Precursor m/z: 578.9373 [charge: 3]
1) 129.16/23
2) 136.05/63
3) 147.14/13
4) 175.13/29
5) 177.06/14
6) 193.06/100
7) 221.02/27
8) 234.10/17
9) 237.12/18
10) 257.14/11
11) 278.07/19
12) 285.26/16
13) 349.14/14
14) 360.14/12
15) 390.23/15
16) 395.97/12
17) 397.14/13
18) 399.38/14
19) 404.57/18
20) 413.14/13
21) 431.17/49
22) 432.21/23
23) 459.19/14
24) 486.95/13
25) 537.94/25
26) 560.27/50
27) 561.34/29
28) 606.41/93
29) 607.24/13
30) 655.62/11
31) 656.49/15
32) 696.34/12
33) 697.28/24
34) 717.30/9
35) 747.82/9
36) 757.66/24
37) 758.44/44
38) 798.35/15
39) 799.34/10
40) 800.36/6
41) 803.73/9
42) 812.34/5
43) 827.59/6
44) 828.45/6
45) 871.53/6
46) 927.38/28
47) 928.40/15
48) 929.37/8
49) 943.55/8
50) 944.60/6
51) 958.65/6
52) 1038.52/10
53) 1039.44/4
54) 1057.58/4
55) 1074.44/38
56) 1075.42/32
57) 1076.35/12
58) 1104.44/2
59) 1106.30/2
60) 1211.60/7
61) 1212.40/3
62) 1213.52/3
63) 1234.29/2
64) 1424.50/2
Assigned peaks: y1 +R at 175.13, y3 +AN at 360.14, y4 +A at 431.17, y5 +E at 560.27, y6 +H at 697.28, y6^2 at 349.14, y7 +T at 798.35, y8 +E at 927.38, y9 +F at 1074.44, y9^2 at 537.94, y10 +H at 1211.60, y10^2 at 606.41, y11^2 +V at 655.62, y13^2 +GF at 757.66, b2 +GY at 221.02, b3 +G at 278.07, b9 at 1038.52, b12^3 +HEA at 459.19, y4-H2O at 413.14, a2 at 193.06, a4 at 397.14, b7^2 or y10^3 at 404.57, imm. Y at 136.05, y8 iso1 at 928.40, b9 iso1 at 1039.44, y9 iso1 at 1075.42, y10 iso1 at 1212.40
Interpretation: GYGFVHFETHEAANR
Match confidence: near certain, 99%
Modifications: none | Theoretical neutral mass: 1733.7910 Da | Error: -0.5 ppm | Explained intensity: 64% | Cleavages seen: 12 of 14 | Order taken from the database: G1-Y2, A13-N14

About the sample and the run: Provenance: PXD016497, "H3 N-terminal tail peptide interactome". Organism: Xenopus laevis. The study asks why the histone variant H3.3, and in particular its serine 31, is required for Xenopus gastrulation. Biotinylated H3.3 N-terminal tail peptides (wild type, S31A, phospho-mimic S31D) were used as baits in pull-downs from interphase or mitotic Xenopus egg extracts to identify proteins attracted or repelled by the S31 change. Sample conditions: material: egg extract; extract: biotinylated H3.3 N-terminal tail peptide pull-down, streptavidin beads. Enzyme used for proteolysis: trypsin. Precursors were fragmented using HCD; instrument: Orbitrap Fusion. The fragment scans are low resolution (about ±0.5 m/z).